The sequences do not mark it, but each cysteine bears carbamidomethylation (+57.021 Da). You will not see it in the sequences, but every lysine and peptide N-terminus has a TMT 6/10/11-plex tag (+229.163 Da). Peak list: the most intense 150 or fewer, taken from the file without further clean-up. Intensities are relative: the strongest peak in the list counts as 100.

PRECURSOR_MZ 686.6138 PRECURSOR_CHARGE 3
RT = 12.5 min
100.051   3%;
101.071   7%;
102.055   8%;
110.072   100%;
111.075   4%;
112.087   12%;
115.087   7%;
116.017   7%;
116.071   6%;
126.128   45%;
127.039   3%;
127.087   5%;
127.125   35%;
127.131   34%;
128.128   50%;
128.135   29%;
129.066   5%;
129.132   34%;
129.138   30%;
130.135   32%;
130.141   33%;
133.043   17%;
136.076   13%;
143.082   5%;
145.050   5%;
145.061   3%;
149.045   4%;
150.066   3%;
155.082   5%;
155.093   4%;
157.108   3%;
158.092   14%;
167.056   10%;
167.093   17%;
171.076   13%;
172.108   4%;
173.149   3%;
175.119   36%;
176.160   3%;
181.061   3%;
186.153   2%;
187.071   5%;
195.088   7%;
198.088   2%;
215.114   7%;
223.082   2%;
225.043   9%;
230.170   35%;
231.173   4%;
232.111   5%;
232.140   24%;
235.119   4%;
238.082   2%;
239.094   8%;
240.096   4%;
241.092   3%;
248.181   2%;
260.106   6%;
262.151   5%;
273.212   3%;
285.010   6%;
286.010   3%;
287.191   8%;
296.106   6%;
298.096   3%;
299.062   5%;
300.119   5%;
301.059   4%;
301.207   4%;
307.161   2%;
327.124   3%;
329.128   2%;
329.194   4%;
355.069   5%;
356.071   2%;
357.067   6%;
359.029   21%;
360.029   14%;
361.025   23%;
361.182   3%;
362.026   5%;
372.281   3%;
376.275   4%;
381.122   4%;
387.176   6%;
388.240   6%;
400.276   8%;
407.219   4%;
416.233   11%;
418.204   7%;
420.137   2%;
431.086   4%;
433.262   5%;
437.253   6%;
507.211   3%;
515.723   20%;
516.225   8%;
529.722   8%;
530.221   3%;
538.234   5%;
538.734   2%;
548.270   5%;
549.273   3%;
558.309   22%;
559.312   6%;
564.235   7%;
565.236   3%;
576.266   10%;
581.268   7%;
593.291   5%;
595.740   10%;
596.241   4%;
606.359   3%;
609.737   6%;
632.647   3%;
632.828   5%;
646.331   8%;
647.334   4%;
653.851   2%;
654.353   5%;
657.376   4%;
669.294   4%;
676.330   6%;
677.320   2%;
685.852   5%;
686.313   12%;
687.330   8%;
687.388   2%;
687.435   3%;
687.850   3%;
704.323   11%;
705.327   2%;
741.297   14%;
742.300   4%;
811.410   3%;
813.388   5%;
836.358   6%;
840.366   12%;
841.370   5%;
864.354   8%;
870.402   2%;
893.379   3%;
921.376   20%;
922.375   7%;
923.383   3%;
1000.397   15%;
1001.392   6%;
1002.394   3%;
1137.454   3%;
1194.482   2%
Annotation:
175.119  y(1) +R
232.140  y(2) +G
361.182  y(3) +E
418.204  y(4) +G
581.268  y(5) +Y
741.297  y(6) +C
840.366  y(7) +V
1000.397  y(8) +C
1137.454  y(9) +H
1194.482  y(10) +G
287.191  b(1) +G
416.233  b(2) +E
576.266  b(3) +C
704.323  b(4) +Q
864.354  b(5) +C
921.376  b(6) +G
529.722  b(7)++ +H
609.737  b(8)++ +C
157.108  y(1)-H2O
158.092  y(1)-NH3
215.114  y(2)-NH3
564.235  y(5)-NH3
388.240  a(2)
548.270  a(3)
676.330  a(4)
836.358  a(5)
893.379  a(6)
167.093  int(GH-CO)
187.071  int(GE)
195.088  int(GH)
232.111  int(CV-CO)
260.106  int(CV)
298.096  int(HC)
381.122  int(CYG)
420.137  int(CVC)
101.071  immonium Q
102.055  immonium E
110.072  immonium H
112.087  immonium R-NH3
133.043  immonium C(cam)
136.076  immonium Y
230.170  whole tag
126.128  tag reporter
127.125  tag reporter
127.131  tag reporter
128.128  tag reporter
128.135  tag reporter
129.132  tag reporter
129.138  tag reporter
130.135  tag reporter
130.141  tag reporter
111.075  immonium H 13C
231.173  whole tag 13C
530.221  b(7)++ 13C
549.273  a(3) 13C
565.236  y(5)-NH3 13C
705.327  b(4) 13C
742.300  y(6) 13C
841.370  y(7) 13C
922.375  b(6) 13C
923.383  b(6) 13C2
1001.392  y(8) 13C
1002.394  y(8) 13C2
Assignment: GECQCGHCVCYGEGR, probability 0.99
PTMs: only the fixed ones; Molecular formula: C77[13C]4H125N26[15N]O28S4; Calculated mass: 2056.8175 Da; Precursor error: +1.0 ppm; Intensity explained: 65%; Bonds covered: 14 of 14; From protein: Integrin beta-4 (ITGB4, P16144); Taxon: Homo sapiens; Stretches of unproven order: none

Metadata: The sample is from Homo sapiens. Experimental condition: run type: fraction series; material: corneal stroma tissue (surgical lenticule); clinical group: myopia; tmt channels: low myopia (3 pools) and high myopia (3 pools); fraction: fraction 2. Digestion enzyme: trypsin. Recorded with HCD fragmentation (instrument: Q Exactive).